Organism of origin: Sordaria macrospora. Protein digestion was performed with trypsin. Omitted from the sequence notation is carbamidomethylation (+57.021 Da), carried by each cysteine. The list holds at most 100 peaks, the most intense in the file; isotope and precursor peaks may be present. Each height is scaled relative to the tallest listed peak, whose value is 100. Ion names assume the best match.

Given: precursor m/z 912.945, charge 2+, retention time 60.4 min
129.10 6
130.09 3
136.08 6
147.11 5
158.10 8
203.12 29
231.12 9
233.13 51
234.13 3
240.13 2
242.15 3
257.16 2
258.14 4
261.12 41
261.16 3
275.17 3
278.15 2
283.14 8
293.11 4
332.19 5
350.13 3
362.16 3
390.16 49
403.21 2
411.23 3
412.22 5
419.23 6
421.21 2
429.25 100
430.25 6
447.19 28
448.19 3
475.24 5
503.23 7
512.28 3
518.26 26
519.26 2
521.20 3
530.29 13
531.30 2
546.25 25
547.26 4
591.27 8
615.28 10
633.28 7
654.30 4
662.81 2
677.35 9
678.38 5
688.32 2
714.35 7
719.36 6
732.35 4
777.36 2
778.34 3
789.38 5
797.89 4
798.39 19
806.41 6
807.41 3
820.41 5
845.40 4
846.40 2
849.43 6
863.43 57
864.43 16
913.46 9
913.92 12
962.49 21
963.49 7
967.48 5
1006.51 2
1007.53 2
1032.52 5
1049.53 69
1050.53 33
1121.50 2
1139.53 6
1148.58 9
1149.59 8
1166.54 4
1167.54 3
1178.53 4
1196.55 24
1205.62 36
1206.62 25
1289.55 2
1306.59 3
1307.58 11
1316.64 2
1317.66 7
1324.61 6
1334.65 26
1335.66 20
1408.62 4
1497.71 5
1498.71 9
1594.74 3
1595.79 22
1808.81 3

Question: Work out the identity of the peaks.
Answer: {"147.11": "y1", "275.17": "y2", "332.19": "y3", "429.25": "y4", "530.29": "y5", "677.35": "y6", "806.41": "y7", "863.43": "y8", "962.49": "y9", "1049.53": "y10", "1148.58": "y11", "1205.62": "y12", "1334.65": "y13", "1497.71": "y14", "797.89": "y15++", "231.12": "b2", "129.10": "y1-H2O", "130.09": "y1-NH3", "257.16": "y2-H2O", "258.14": "y2-NH3", "411.23": "y4-H2O", "412.22": "y4-NH3", "512.28": "y5-H2O", "789.38": "y7-NH3", "1316.64": "y13-H2O", "203.12": "a2", "233.13": "PY-CO internal", "261.12": "PY internal", "283.14": "PGQ internal", "293.11": "YE internal", "350.13": "YEG internal", "390.16": "PYE internal", "447.19": "PYEG internal", "546.25": "PYEGV internal", "633.28": "PYEGVS internal", "136.08": "Y immonium", "234.13": "PY-CO internal iso1", "430.25": "y4 iso1", "448.19": "PYEG internal iso1", "531.30": "y5 iso1", "547.26": "PYEGV internal iso1", "807.41": "y7 iso1", "864.43": "y8 iso1", "963.49": "y9 iso1", "1050.53": "y10 iso1", "1149.59": "y11 iso1", "1206.62": "y12 iso1", "1335.66": "y13 iso1"}

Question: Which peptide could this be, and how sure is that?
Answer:
1. MVPYEGVSVGEFTPGQK (confidence 99%)

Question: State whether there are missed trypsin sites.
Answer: None were missed.

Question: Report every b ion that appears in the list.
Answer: b2.

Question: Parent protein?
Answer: Uncharacterized protein (SMACR_02786, A0A8S9A0Z6), residues 302 to 318.